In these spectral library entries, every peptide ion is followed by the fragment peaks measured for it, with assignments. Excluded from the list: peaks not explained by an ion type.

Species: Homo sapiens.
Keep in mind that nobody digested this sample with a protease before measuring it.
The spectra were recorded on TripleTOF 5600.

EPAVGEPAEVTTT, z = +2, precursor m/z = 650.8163
203.101 999 y2-H2O
221.114 184 y2
286.136 358 int VGE
298.137 278 b3
379.201 315 b4-H2O
397.205 325 b4
436.215 235 b5-H2O
454.232 147 b5
565.262 216 b6-H2O
583.271 308 b6
880.416 509 b9
979.477 175 b10
1062.518 281 b11-H2O
1080.561 177 b11
1181.558 183 b12
Estimated probability: 0.99